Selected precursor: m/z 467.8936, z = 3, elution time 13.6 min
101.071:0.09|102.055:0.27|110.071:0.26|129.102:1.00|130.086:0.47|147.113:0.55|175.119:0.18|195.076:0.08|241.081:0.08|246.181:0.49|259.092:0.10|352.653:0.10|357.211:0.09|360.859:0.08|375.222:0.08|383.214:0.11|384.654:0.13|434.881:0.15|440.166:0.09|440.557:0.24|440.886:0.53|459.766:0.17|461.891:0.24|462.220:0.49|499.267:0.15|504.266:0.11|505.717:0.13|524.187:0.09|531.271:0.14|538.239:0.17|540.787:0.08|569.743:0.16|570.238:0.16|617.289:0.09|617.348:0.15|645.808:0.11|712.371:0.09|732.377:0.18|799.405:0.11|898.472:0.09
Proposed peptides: {"QEM(ox)HKDLEEVK": "confident"}
Modifications: oxidation on M3
Formula: C58H96N16O22S
Monoisotopic mass: 1400.6606 Da
Precursor error: -1.1 ppm
From protein: Apolipoprotein A-I (APOA1, P15497)
Taxon: Bos taurus
Residues whose order the peaks leave open: Q1-M3, H4-K5
What each peak is: 101.071 a1 | 102.055 imm(E) | 110.071 imm(H) | 129.102 y1-H2O | 130.086 y1-NH3 | 147.113 y1 | 241.081 b2-NH3 | 246.181 y2 | 259.092 EE internal | 357.211 y3-H2O | 375.222 y3 | 384.654 b6-NH3 2+ | 461.891 precursor-H2O 3+ | 462.220 precursor-NH3 3+ | 499.267 y8 2+ | 504.266 y4 | 505.717 b8-NH3 2+ | 524.187 b4-H2O | 569.743 b9-H2O 2+ | 570.238 b9-NH3 2+ | 617.348 y5 | 732.377 y6

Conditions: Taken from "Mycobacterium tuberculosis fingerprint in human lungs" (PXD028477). The study's record names Homo sapiens and Mycobacterium tuberculosis H37Rv. The sample: material: exhaled breath condensate; extract: total protein, trypsin digest. Protein digestion was performed with trypsin. Tandem mass spectra were obtained on Q Exactive HF-X.